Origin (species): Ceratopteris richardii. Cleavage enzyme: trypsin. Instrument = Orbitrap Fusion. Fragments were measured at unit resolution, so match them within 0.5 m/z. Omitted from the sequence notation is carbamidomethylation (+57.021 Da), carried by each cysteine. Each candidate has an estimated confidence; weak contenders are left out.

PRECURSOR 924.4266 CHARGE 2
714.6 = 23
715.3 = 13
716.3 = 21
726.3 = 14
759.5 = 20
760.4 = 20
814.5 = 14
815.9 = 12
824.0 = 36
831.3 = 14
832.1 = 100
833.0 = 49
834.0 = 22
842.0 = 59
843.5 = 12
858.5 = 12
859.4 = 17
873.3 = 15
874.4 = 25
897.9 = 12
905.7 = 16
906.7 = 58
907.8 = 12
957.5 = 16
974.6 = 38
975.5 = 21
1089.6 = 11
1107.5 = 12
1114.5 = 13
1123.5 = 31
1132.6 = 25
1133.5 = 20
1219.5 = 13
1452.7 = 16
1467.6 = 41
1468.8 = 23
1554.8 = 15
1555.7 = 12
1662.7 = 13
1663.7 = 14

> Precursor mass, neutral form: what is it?
Take the m/z, subtract 1.00728, multiply what remains by 2, and you get 1846.839 Da.

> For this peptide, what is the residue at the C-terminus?
Phenylalanine, F.

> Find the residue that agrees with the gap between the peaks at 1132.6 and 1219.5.
It works out to 86.9, which fits serine (S) (residue mass 87.0).

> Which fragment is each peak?
716.3 y6; 874.4 y8; 1452.7 y12; 1662.7 y14; 832.1 y14²⁺; 843.5 b7; 974.6 b8; 1132.6 b10; 1219.5 b11; 1467.6 b13; 1554.8 b14; 842.0 b15²⁺; 957.5 b8-NH3; 1114.5 b10-H2O; 975.5 b8 isotope; 1133.5 b10 isotope; 1468.8 b13 isotope; 1555.7 b14 isotope; 1663.7 y14 isotope

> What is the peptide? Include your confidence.
GQPIYHFMGTSTFSQF
Confidence in the match: very strong

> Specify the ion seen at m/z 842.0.
The signal at m/z 842.0 corresponds to b15²⁺, namely the first 15 residues (GQPIYHFMGTSTFSQ), charge 2+.

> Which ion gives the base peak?
Ion: y14²⁺. m/z: 832.1. Corresponds to the last 14 residues (PIYHFMGTSTFSQF), charge 2+.

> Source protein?
S-(hydroxymethyl)glutathione dehydrogenase (KP509_09G017100, A0A8T2U4W2), residues 138 to 153.

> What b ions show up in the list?
b7, b8, b10, b11, b13, b14 and b15.